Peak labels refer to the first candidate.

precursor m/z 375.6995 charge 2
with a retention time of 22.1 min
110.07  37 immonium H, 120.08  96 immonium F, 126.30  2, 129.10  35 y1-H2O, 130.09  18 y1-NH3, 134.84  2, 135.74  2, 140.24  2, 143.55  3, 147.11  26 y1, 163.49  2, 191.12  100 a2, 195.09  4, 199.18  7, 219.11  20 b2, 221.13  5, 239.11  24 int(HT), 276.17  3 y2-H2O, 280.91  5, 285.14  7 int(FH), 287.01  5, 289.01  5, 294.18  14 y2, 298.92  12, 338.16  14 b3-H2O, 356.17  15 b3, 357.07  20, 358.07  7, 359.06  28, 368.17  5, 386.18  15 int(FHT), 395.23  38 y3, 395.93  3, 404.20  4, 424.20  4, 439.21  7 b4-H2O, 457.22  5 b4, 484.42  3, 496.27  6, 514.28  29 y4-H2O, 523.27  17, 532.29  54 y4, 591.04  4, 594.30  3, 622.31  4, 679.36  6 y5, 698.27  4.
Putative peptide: AFHTFK
Match confidence: 98%
Could also be: nothing close
Elemental formula: C37H51N9O8; Share of listed intensity explained: 77%; Backbone bonds with an ion: 5 of 5; Protein: Codanin-1 (CDAN1, Q8IWY9); Position in protein: 448-453; Precursor neutral mass: 749.384 Da

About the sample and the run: The analysed material came from Homo sapiens. Proteolysis: trypsin. MS/MS fragmentation: HCD.